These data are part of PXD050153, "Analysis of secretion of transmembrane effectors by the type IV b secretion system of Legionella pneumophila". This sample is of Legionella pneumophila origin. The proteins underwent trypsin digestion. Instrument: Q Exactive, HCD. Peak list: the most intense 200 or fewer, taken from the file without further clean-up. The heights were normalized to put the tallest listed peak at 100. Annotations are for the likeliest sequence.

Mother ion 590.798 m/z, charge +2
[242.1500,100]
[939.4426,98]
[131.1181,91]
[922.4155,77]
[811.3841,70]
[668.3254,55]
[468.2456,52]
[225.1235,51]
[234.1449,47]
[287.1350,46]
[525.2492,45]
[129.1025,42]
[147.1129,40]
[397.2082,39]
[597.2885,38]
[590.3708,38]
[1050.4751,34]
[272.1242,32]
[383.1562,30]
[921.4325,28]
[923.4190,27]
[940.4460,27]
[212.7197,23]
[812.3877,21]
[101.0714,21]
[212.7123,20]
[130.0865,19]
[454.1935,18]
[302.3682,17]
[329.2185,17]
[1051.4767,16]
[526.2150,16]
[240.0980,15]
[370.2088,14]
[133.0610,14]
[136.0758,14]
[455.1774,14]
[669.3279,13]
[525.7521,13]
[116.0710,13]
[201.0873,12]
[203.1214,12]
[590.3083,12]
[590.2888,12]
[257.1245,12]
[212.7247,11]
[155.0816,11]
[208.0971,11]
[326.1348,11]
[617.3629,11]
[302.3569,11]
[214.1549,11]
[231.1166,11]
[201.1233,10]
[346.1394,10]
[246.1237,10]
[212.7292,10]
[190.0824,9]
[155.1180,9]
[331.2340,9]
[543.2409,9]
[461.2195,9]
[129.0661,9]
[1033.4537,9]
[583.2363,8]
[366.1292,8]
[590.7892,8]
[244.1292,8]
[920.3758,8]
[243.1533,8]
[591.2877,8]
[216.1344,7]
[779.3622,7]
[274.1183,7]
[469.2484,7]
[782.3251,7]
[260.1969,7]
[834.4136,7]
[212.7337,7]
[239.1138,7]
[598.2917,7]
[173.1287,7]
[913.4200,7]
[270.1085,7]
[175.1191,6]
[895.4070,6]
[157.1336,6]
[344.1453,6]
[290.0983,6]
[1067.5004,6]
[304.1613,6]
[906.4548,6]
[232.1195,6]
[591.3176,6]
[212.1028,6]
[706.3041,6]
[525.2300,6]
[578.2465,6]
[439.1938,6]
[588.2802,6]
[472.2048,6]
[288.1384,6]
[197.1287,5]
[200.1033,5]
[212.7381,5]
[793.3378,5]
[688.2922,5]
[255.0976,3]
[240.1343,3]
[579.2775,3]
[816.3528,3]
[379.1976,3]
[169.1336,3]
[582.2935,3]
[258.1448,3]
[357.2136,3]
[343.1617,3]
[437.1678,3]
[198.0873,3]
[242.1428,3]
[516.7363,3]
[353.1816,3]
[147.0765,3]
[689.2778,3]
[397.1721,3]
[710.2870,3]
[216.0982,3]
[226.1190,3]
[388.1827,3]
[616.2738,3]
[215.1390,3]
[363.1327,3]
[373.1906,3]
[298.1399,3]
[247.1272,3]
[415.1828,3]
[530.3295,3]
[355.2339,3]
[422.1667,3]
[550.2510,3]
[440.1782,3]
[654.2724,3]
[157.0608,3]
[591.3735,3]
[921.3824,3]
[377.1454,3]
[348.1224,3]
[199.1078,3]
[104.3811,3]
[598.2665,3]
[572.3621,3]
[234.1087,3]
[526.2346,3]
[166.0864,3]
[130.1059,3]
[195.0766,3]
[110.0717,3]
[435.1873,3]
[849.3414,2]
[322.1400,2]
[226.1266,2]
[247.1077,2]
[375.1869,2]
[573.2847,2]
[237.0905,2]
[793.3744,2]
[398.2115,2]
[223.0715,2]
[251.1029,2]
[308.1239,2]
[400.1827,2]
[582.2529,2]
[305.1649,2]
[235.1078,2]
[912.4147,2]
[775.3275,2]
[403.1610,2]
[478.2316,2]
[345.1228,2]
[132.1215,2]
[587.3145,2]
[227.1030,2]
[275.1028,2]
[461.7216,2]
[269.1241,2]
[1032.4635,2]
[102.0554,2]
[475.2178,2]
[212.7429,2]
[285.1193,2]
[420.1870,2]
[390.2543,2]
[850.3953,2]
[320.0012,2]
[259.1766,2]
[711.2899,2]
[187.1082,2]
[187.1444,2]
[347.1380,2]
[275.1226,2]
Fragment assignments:
- y1, 147.1129
- y2, 234.1449
- y3, 397.2082
- y4, 468.2456
- y5, 597.2885
- y6, 668.3254
- y7, 811.3841
- y8, 939.4426
- y9, 1067.5004
- b2, 242.1500
- b3, 370.2088
- y1-H2O, 129.1025
- y1-NH3, 130.0865
- y2-H2O, 216.1344
- y3-H2O, 379.1976
- y5-H2O, 579.2775
- y7-H2O, 793.3744
- y8-H2O, 921.4325
- y8-NH3, 922.4155
- y8-H2O++, 461.2195
- y9-NH3, 1050.4751
- y9-H2O++, 525.2492
- b2-NH3, 225.1235
- b3-NH3, 353.1816
- a2, 214.1549
- internal AE, 201.0873
- internal AY, 235.1078
- internal QE(me)-CO, 244.1292
- internal YS, 251.1029
- internal QQ, 257.1245
- internal QE(me), 272.1242
- internal AYS, 322.1400
- internal E(me)AE-H2O, 326.1348
- internal QE(me)A, 343.1617
- internal E(me)AE, 344.1453
- internal QQE(me), 400.1827
- internal E(me)AEA, 415.1828
- internal AEAY, 435.1873
- internal QE(me)AE, 472.2048
- immonium Q, 101.0714
- immonium E, 102.0554
- immonium Y, 136.0758
- y1-H2O iso1, 130.1059
- b2-NH3 iso1, 226.1266
- b2 iso1, 243.1533
- y3 iso1, 398.2115
- y8-H2O++ iso1, 461.7216
- y4 iso1, 469.2484
- y9-H2O++ iso1, 525.7521
- y5 iso1, 598.2917
- y6 iso1, 669.3279
- y7 iso1, 812.3877
- y8-NH3 iso1, 923.4190
- y8 iso1, 940.4460
- y9-NH3 iso1, 1051.4767
Top candidate: IQQE(me)AEAYSK, strong, 90%
Mods: methylation on E4
Molecular formula: C51H81N13O19
Matched intensity: 54%
Backbone bonds with an ion: 9 of 9
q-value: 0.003
Protein match: Protein HflK (hflK, A0A378K252)
Protein's organism: Legionella pneumophila